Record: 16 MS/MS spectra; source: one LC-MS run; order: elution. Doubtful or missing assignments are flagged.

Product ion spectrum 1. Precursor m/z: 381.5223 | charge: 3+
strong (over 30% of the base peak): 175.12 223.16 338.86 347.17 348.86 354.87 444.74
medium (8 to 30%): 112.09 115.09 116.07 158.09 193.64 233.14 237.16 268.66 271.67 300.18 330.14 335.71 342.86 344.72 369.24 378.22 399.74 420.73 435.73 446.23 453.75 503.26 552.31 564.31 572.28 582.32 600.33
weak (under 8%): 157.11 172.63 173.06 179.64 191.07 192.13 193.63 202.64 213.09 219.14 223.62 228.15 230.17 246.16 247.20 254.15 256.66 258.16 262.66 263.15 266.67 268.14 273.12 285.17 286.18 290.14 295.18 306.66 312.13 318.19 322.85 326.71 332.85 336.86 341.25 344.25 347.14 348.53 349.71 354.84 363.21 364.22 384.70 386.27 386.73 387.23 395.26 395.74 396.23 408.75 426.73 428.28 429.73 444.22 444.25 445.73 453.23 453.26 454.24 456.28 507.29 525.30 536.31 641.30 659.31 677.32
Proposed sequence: (+229.16)-RSS(+79.97)GVGDR
P(correct): 0.95
Peak identities: 175.12 = y_1, 290.14 = y_2, 347.17 = y_3, 446.23 = y_4, 223.62 = y_4 2+, 503.26 = y_5, 386.27 = b_1, 193.64 = b_1 2+, 237.16 = b_2 2+, 157.11 = y_1-H2O, 158.09 = y_1-NH3, 273.12 = y_2-NH3, 330.14 = y_3-NH3, 572.28 = y_6-H3PO4, 659.31 = y_7-H3PO4, 456.28 = b_2-NH3, 228.15 = b_2-H2O 2+, 271.67 = b_3-H3PO4 2+, 300.18 = b_4-H3PO4 2+, 349.71 = b_5-H3PO4 2+, 378.22 = b_6-H3PO4 2+, 435.73 = b_7-H3PO4 2+, 348.86 = precursor-H3PO4 3+, 173.06 = int GD, 112.09 = imm. R-NH3, 230.17 = cleaved tag

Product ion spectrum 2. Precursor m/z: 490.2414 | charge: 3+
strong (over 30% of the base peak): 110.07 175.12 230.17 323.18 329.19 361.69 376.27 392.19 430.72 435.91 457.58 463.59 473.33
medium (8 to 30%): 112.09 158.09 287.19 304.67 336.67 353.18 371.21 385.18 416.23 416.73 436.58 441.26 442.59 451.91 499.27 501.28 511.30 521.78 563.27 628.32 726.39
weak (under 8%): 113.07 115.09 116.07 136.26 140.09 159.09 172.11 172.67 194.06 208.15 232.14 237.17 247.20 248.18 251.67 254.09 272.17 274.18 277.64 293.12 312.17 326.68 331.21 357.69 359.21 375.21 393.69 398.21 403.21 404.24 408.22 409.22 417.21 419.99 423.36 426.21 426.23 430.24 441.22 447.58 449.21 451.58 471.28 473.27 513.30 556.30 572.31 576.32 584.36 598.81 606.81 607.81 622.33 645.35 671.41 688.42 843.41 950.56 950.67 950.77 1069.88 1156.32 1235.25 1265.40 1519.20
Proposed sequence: (+229.16)-RGSDSQIS(+79.97)PGR
P(correct): 0.99
Peak identities: 175.12 = y_1, 232.14 = y_2, 329.19 = y_3, 645.35 = b_4, 323.18 = b_4 2+, 430.72 = b_6 2+, 158.09 = y_1-NH3, 312.17 = y_3-NH3, 398.21 = y_4-H3PO4, 511.30 = y_5-H3PO4, 726.39 = y_7-H3PO4, 513.30 = b_3-NH3, 628.32 = b_4-NH3, 357.69 = b_5-H2O 2+, 843.41 = b_6-NH3, 521.78 = b_8-H3PO4 2+, 598.81 = b_10-H3PO4 2+, 457.58 = precursor-H3PO4 3+, 112.09 = imm. R-NH3, 230.17 = cleaved tag

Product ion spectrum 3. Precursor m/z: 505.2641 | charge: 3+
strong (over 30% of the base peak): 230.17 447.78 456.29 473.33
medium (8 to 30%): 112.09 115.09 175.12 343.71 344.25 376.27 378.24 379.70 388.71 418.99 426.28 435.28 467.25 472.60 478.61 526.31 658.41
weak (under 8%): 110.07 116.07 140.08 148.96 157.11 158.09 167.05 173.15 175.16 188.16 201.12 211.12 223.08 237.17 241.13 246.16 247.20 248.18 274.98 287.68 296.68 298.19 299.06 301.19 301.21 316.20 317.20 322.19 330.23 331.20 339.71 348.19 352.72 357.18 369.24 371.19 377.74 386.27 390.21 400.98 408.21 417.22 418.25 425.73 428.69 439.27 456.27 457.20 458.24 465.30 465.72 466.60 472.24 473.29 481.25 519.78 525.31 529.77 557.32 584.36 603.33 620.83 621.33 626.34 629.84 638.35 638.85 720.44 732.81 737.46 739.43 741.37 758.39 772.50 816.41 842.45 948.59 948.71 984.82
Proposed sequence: (+229.16)-STRS(+79.97)DGQPK(+229.16)
P(correct): 0.99
Peak identities: 376.27 = y_1, 473.33 = y_2, 237.17 = y_2 2+, 658.41 = y_4, 317.20 = b_1, 418.25 = b_2, 287.68 = b_3 2+, 428.69 = b_5 2+, 457.20 = b_6 2+, 584.36 = y_3-NH3, 842.45 = y_6-H3PO4, 557.32 = b_3-NH3, 322.19 = b_4-H3PO4 2+, 758.39 = b_5-H3PO4, 379.70 = b_5-H3PO4 2+, 408.21 = b_6-H3PO4 2+, 472.24 = b_7-H3PO4 2+, 472.60 = precursor-H3PO4 3+, 112.09 = imm. R-NH3, 230.17 = cleaved tag

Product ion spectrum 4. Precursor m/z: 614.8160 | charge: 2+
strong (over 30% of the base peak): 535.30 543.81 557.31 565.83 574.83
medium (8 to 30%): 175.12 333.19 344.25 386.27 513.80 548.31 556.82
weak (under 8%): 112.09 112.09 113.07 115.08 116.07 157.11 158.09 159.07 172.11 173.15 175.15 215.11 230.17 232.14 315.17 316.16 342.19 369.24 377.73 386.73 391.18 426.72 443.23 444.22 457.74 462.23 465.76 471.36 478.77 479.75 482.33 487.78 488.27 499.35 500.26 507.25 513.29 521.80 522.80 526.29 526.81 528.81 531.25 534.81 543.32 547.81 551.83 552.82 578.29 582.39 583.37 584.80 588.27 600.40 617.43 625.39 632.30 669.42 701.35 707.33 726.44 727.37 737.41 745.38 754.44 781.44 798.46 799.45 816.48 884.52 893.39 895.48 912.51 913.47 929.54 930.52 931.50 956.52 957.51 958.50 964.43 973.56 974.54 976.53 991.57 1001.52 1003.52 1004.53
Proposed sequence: (+229.16)-RLTS(+79.97)ETGR
P(correct): 0.99
Peak identities: 175.12 = y_1, 232.14 = y_2, 333.19 = y_3, 462.23 = y_4, 386.27 = b_1, 499.35 = b_2, 600.40 = b_3, 157.11 = y_1-H2O, 158.09 = y_1-NH3, 215.11 = y_2-NH3, 315.17 = y_3-H2O, 316.16 = y_3-NH3, 444.22 = y_4-H2O, 531.25 = y_5-H3PO4, 632.30 = y_6-H3PO4, 745.38 = y_7-H3PO4, 482.33 = b_2-NH3, 582.39 = b_3-H2O, 583.37 = b_3-NH3, 669.42 = b_4-H3PO4, 798.46 = b_5-H3PO4, 478.77 = b_7-H3PO4 2+, 471.36 = a_2, 565.83 = precursor-H3PO4 2+, 112.09 = imm. R-NH3, 230.17 = cleaved tag

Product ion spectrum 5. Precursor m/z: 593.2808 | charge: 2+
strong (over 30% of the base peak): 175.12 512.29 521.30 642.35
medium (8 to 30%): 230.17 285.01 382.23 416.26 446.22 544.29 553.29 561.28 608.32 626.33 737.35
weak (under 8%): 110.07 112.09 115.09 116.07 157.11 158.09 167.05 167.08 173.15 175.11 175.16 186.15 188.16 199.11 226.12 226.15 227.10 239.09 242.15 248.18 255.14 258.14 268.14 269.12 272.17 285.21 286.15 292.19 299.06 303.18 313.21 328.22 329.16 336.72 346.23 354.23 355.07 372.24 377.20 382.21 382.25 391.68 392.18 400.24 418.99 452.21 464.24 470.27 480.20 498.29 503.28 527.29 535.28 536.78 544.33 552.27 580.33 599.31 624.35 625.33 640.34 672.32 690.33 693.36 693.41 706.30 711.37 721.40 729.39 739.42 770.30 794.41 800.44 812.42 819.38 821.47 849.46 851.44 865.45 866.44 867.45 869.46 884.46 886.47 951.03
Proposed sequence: (+229.16)-M(+15.99)S(+79.97)PELQR
P(correct): 0.99
Peak identities: 175.12 = y_1, 303.18 = y_2, 416.26 = y_3, 642.35 = y_5, 377.20 = b_1, 770.30 = b_4, 157.11 = y_1-H2O, 158.09 = y_1-NH3, 286.15 = y_2-NH3, 527.29 = y_4-H2O, 624.35 = y_5-H2O, 625.33 = y_5-NH3, 711.37 = y_6-H3PO4, 446.22 = b_2-H3PO4, 480.20 = b_2-CH4SO, 672.32 = b_4-H3PO4, 706.30 = b_4-CH4SO, 819.38 = b_5-CH4SO, 544.29 = precursor-H3PO4 2+, 561.28 = precursor-CH4SO 2+, 112.09 = imm. R-NH3, 230.17 = cleaved tag

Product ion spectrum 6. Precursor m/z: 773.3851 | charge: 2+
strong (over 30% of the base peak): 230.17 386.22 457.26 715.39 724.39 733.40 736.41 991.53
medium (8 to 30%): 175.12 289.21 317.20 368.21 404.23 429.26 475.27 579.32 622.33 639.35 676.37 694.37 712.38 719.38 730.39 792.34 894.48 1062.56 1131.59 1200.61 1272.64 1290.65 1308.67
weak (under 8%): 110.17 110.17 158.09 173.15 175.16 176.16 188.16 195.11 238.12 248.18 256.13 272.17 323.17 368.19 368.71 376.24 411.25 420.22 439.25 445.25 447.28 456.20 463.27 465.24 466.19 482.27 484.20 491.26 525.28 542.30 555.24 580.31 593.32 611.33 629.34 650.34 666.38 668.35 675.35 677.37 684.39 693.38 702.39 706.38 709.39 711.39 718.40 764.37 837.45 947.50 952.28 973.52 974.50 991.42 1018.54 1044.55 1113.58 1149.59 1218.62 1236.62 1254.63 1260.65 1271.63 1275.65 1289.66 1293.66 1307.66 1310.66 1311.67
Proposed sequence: (+229.16)-SS(+79.97)APGTPPPGAAAR
P(correct): 0.98
Peak identities: 175.12 = y_1, 445.25 = y_5, 542.30 = y_6, 639.35 = y_7, 736.41 = y_8, 368.71 = y_8 2+, 837.45 = y_9, 894.48 = y_10, 991.53 = y_11, 1062.56 = y_12, 317.20 = b_1, 484.20 = b_2, 555.24 = b_3, 158.09 = y_1-NH3, 525.28 = y_6-NH3, 622.33 = y_7-NH3, 719.38 = y_8-NH3, 973.52 = y_11-H2O, 974.50 = y_11-NH3, 1044.55 = y_12-H2O, 386.22 = b_2-H3PO4, 466.19 = b_2-H2O, 457.26 = b_3-H3PO4, 611.33 = b_5-H3PO4, 712.38 = b_6-H3PO4, 792.34 = b_6-H2O, 1131.59 = b_11-H3PO4, 289.21 = a_1, 456.20 = a_2, 724.39 = precursor-H3PO4 2+, 764.37 = precursor-H2O 2+, 195.11 = int PP, 238.12 = int PGT-H2O, 256.13 = int PGT, 323.17 = int PPGA, 368.19 = int PGAAA, 420.22 = int PPPGA, 465.24 = int PPGAAA, 491.26 = int PPPGAA, 230.17 = cleaved tag

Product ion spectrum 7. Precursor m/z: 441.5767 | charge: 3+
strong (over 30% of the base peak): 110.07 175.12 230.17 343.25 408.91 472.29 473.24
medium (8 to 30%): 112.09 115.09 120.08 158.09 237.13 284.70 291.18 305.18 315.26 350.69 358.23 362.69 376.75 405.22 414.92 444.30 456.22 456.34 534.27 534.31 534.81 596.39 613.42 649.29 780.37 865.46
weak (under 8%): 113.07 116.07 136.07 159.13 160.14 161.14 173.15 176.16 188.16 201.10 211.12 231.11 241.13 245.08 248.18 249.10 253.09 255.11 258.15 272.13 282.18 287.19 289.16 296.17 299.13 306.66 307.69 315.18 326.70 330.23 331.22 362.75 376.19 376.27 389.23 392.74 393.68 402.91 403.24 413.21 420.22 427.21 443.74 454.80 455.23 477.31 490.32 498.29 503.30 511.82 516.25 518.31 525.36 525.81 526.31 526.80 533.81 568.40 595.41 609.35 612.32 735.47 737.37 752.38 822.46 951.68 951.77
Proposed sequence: (+229.16)-LIS(+79.97)ARPSNR
P(correct): 0.99
Peak identities: 175.12 = y_1, 289.16 = y_2, 376.19 = y_3, 473.24 = y_4, 237.13 = y_4 2+, 315.18 = y_5 2+, 350.69 = y_6 2+, 343.25 = b_1, 456.34 = b_2, 158.09 = y_1-NH3, 272.13 = y_2-NH3, 455.23 = y_4-H2O, 456.22 = y_4-NH3, 612.32 = y_5-NH3, 306.66 = y_5-NH3 2+, 525.36 = b_3-H3PO4, 596.39 = b_4-H3PO4, 376.75 = b_5-H3PO4 2+, 525.81 = b_8-H3PO4 2+, 315.26 = a_1, 408.91 = precursor-H3PO4 3+, 299.13 = int PSN, 112.09 = imm. R-NH3, 230.17 = cleaved tag

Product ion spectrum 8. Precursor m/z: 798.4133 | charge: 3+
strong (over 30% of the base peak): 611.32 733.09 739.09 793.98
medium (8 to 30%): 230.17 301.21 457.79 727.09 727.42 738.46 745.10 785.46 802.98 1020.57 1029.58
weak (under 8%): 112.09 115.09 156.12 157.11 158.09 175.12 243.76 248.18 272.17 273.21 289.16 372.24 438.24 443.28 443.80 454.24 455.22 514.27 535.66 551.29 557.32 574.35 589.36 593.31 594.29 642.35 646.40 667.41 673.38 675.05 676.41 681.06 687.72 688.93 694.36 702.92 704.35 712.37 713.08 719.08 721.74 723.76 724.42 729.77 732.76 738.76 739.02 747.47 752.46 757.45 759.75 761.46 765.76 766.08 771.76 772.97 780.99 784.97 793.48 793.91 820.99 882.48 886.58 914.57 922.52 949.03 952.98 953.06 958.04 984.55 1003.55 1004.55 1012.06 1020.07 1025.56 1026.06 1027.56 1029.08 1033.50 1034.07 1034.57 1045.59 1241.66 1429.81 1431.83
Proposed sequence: (+229.16)-AAANK(+229.16)PPS(+79.97)RAVT(+79.97)PPQGGR
P(correct): 0.99
Peak identities: 175.12 = y_1, 289.16 = y_3, 514.27 = y_5, 611.32 = y_6, 301.21 = b_1, 372.24 = b_2, 443.28 = b_3, 557.32 = b_4, 914.57 = b_5, 457.79 = b_5 2+, 157.11 = y_1-H2O, 158.09 = y_1-NH3, 594.29 = y_6-NH3, 694.36 = y_7-H3PO4, 1020.57 = y_10-H3PO4, 589.36 = b_8-H3PO4 2+, 667.41 = b_9-H3PO4 2+, 702.92 = b_10-H3PO4 2+, 752.46 = b_11-H3PO4 2+, 273.21 = a_1, 886.58 = a_5, 765.76 = precursor-H3PO4 3+, 112.09 = imm. R-NH3, 230.17 = cleaved tag

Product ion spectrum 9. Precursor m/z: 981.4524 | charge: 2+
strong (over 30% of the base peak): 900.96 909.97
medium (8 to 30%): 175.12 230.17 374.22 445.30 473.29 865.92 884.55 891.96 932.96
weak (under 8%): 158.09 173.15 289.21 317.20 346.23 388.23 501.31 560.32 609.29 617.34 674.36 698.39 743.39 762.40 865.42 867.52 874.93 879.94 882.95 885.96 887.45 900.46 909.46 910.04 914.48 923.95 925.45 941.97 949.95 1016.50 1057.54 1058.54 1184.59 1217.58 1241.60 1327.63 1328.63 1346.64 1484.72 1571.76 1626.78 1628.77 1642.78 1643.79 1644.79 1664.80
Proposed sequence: (+229.16)-SGVSGGS(+79.97)GSGASGGM(+15.99)LAAAR
P(correct): 0.60
Runners-up: (+229.16)-SGVSGGSGS(+79.97)GASGGM(+15.99)LAAAR [0.25]; (+229.16)-SGVSGGSGSGAS(+79.97)GGM(+15.99)LAAAR [0.10]
Peak identities, taking the likeliest candidate: 175.12 = y_1, 388.23 = y_4, 501.31 = y_5, 762.40 = y_8, 317.20 = b_1, 374.22 = b_2, 473.29 = b_3, 560.32 = b_4, 617.34 = b_5, 674.36 = b_6, 158.09 = y_1-NH3, 698.39 = y_8-CH4SO, 1057.54 = y_13-CH4SO, 743.39 = b_7-H3PO4, 289.21 = a_1, 346.23 = a_2, 445.30 = a_3, 230.17 = cleaved tag

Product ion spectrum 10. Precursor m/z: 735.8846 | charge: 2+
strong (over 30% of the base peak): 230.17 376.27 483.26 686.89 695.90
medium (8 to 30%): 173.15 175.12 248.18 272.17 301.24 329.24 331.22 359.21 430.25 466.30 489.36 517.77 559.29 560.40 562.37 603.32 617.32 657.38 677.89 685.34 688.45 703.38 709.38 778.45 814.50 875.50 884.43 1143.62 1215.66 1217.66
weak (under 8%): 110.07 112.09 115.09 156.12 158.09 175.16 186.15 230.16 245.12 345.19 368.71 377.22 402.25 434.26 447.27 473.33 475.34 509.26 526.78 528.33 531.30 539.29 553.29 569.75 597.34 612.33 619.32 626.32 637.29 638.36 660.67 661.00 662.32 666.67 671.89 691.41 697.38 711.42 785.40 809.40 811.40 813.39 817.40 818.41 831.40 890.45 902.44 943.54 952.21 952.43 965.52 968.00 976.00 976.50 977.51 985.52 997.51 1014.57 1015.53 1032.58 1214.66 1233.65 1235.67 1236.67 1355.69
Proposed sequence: (+229.16)-EAEGS(+79.97)GAALK(+229.16)
P(correct): 0.99
Peak identities: 376.27 = y_1, 489.36 = y_2, 560.40 = y_3, 688.45 = y_5, 359.21 = b_1, 430.25 = b_2, 559.29 = b_3, 814.50 = y_7-H3PO4, 943.54 = y_8-H3PO4, 1014.57 = y_9-H3PO4, 685.34 = b_5-H3PO4, 813.39 = b_7-H3PO4, 884.43 = b_8-H3PO4, 997.51 = b_9-H3PO4, 331.22 = a_1, 402.25 = a_2, 531.30 = a_3, 686.89 = precursor-H3PO4 2+, 230.17 = cleaved tag

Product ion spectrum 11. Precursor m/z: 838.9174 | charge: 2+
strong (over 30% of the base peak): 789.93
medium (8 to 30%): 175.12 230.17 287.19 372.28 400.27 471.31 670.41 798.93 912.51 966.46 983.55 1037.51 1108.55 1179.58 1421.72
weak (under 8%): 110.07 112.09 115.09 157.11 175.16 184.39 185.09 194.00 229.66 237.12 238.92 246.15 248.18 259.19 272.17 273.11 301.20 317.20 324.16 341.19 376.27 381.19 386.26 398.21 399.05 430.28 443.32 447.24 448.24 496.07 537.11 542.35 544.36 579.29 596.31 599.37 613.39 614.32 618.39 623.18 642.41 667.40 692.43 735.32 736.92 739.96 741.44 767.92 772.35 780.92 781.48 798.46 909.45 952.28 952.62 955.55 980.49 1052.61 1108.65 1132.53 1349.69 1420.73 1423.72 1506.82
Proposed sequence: (+229.16)-GLAAGAAGGGAPTGPS(+79.97)R
P(correct): 0.95
Peak identities: 175.12 = y_1, 287.19 = b_1, 400.27 = b_2, 471.31 = b_3, 542.35 = b_4, 599.37 = b_5, 670.41 = b_6, 741.44 = b_7, 798.46 = b_8, 912.51 = b_10, 983.55 = b_11, 157.11 = y_1-H2O, 341.19 = y_3-H3PO4, 398.21 = y_4-H3PO4, 596.31 = y_6-H3PO4, 909.45 = y_11-H3PO4, 980.49 = y_12-H3PO4, 1037.51 = y_13-H3PO4, 1108.55 = y_14-H3PO4, 1179.58 = y_15-H3PO4, 259.19 = a_1, 372.28 = a_2, 443.32 = a_3, 642.41 = a_6, 955.55 = a_11, 789.93 = precursor-H3PO4 2+, 112.09 = imm. R-NH3, 230.17 = cleaved tag

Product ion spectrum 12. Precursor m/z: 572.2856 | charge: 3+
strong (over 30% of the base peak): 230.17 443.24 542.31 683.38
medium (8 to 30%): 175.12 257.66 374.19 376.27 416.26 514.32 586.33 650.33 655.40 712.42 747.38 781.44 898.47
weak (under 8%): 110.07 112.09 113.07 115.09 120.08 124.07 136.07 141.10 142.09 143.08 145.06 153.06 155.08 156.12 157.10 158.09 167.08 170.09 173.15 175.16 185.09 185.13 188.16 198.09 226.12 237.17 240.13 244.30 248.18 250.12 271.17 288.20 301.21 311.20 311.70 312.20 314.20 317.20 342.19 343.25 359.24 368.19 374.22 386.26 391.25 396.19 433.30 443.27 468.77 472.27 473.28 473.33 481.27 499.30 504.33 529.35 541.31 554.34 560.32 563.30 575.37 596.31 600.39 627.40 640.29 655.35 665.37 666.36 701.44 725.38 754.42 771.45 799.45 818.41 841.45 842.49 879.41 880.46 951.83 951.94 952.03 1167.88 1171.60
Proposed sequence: (+229.16)-SGS(+79.97)VLGSAPSM(+15.99)GALR
P(correct): 0.99
Peak identities: 175.12 = y_1, 288.20 = y_2, 359.24 = y_3, 416.26 = y_4, 563.30 = y_5, 650.33 = y_6, 747.38 = y_7, 374.19 = y_7 2+, 818.41 = y_8, 317.20 = b_1, 374.22 = b_2, 640.29 = b_4, 158.09 = y_1-NH3, 271.17 = y_2-NH3, 499.30 = y_5-CH4SO, 586.33 = y_6-CH4SO, 683.38 = y_7-CH4SO, 342.19 = y_7-CH4SO 2+, 754.42 = y_8-CH4SO, 841.45 = y_9-CH4SO, 898.47 = y_10-CH4SO, 443.24 = b_3-H3PO4, 542.31 = b_4-H3PO4, 655.40 = b_5-H3PO4, 712.42 = b_6-H3PO4, 799.45 = b_7-H3PO4, 879.41 = b_7-H2O, 145.06 = int GS, 157.10 = int PS-CO, 167.08 = int PS-H2O, 185.09 = int PS, 185.13 = int AL, 112.09 = imm. R-NH3, 230.17 = cleaved tag

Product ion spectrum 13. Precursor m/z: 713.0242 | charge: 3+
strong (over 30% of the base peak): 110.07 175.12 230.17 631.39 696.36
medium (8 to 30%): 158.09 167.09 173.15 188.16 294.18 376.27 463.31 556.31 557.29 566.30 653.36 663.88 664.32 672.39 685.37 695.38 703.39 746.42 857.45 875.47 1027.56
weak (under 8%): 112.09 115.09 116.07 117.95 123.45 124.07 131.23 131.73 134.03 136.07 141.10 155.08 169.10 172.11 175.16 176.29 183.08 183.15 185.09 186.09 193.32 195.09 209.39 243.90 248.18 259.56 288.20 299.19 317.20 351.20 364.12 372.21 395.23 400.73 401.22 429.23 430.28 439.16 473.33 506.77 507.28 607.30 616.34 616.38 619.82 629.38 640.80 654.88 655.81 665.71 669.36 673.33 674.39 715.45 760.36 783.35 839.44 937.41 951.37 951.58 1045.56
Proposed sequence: (+229.16)-ST(+79.97)GLDATLGHEDPASK(+229.16)
P(correct): 0.75
Runners-up: (+229.16)-S(+79.97)TGLDATLGHEDPASK(+229.16) [0.15]; (+229.16)-STGLDAT(+79.97)LGHEDPASK(+229.16) [0.05]
Peak identities, taking the likeliest candidate: 376.27 = y_1, 463.31 = y_2, 631.39 = y_4, 746.42 = y_5, 875.47 = y_6, 506.77 = y_7 2+, 317.20 = b_1, 783.35 = b_5, 429.23 = y_6-H2O 2+, 685.37 = b_5-H3PO4, 857.45 = b_7-H3PO4, 937.41 = b_7-H2O, 1027.56 = b_9-H3PO4, 439.16 = int GHED, 110.07 = imm. H, 230.17 = cleaved tag

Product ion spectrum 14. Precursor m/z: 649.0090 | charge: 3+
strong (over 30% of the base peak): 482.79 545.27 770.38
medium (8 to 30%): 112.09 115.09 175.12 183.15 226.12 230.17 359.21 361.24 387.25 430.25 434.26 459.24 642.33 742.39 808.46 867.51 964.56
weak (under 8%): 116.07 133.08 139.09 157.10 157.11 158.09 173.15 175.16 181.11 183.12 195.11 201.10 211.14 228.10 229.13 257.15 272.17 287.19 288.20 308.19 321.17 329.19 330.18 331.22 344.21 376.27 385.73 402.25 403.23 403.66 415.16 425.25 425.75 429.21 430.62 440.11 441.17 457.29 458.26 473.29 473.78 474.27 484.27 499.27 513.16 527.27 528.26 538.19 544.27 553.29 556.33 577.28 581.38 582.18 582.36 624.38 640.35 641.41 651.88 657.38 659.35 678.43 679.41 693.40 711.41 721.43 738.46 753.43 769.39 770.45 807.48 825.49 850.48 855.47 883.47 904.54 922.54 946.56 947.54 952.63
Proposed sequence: (+229.16)-EADPQLPPLTGVRS(+79.97)R
P(correct): 0.90
Runners-up: (+229.16)-EADPQLPPLT(+79.97)GVRSR [0.10]
Peak identities, taking the likeliest candidate: 175.12 = y_1, 359.21 = b_1, 430.25 = b_2, 545.27 = b_3, 642.33 = b_4, 770.38 = b_5, 883.47 = b_6, 157.11 = y_1-H2O, 158.09 = y_1-NH3, 556.33 = y_5-H3PO4, 657.38 = y_6-H3PO4, 329.19 = y_6-H3PO4 2+, 770.45 = y_7-H3PO4, 385.73 = y_7-H3PO4 2+, 867.51 = y_8-H3PO4, 434.26 = y_8-H3PO4 2+, 964.56 = y_9-H3PO4, 482.79 = y_9-H3PO4 2+, 651.88 = y_12-H3PO4 2+, 527.27 = b_3-H2O, 331.22 = a_1, 402.25 = a_2, 742.39 = a_5, 855.47 = a_6, 157.10 = int GV, 183.15 = int LP-CO, 195.11 = int PP, 211.14 = int LP, 226.12 = int PQ, 308.19 = int LPP, 624.38 = int PLTGVR, 112.09 = imm. R-NH3, 230.17 = cleaved tag

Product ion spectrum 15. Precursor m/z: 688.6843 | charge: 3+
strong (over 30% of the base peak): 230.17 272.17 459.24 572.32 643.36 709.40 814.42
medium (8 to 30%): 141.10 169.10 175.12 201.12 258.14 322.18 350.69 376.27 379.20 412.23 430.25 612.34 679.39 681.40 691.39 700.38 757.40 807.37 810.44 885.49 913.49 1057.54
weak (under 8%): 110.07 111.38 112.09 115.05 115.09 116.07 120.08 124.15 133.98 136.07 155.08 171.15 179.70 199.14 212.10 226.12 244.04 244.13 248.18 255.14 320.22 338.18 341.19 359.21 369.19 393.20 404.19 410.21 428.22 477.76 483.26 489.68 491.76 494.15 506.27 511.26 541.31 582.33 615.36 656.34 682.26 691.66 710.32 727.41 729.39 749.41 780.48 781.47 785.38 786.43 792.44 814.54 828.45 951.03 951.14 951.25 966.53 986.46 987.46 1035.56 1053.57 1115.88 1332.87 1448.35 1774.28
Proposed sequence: (+229.16)-GGDLAGGGVSGVTPALSS(+79.97)PR
P(correct): 0.98
Peak identities: 175.12 = y_1, 272.17 = y_2, 710.32 = y_6, 807.37 = y_7, 404.19 = y_7 2+, 459.24 = b_3, 572.32 = b_4, 643.36 = b_5, 700.38 = b_6, 757.40 = b_7, 814.42 = b_8, 913.49 = b_9, 1057.54 = b_11, 255.14 = y_2-NH3, 341.19 = y_3-H3PO4, 428.22 = y_4-H3PO4, 541.31 = y_5-H3PO4, 612.34 = y_6-H3PO4, 709.40 = y_7-H3PO4, 810.44 = y_8-H3PO4, 966.53 = y_10-H3PO4, 1053.57 = y_11-H3PO4, 615.36 = a_5, 786.43 = a_8, 885.49 = a_9, 115.05 = int GG, 141.10 = int PA-CO, 169.10 = int PA, 201.12 = int VT, 226.12 = int GVS-H2O, 244.13 = int GVS, 258.14 = int GVT, 112.09 = imm. R-NH3, 230.17 = cleaved tag

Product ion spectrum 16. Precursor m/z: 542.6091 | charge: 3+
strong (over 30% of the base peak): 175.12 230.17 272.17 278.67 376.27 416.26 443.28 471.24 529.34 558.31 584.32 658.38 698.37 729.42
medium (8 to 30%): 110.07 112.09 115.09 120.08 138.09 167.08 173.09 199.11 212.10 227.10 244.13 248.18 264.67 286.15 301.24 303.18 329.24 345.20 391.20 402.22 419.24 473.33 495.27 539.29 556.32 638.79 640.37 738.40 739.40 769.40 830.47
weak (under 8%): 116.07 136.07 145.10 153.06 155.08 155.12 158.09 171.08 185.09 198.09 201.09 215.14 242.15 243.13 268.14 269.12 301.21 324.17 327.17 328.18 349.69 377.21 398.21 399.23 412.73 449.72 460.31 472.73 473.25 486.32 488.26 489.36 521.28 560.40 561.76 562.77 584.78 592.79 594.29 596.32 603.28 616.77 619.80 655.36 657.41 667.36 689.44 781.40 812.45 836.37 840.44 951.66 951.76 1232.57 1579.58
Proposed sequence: (+229.16)-DGS(+79.97)INTAELLQR
P(correct): 0.99
Peak identities: 175.12 = y_1, 303.18 = y_2, 416.26 = y_3, 529.34 = y_4, 658.38 = y_5, 729.42 = y_6, 830.47 = y_7, 345.20 = b_1, 402.22 = b_2, 158.09 = y_1-NH3, 286.15 = y_2-NH3, 399.23 = y_3-NH3, 640.37 = y_5-H2O, 471.24 = b_3-H3PO4, 584.32 = b_4-H3PO4, 698.37 = b_5-H3PO4, 112.09 = imm. R-NH3, 230.17 = cleaved tag

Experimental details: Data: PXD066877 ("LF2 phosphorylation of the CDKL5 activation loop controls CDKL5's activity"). The sample originates from Chlamydomonas reinhardtii. The sample: method: TMT 6-plex, Q Exactive Plus. Enzyme used for proteolysis: trypsin. Method used for fragmentation: HCD.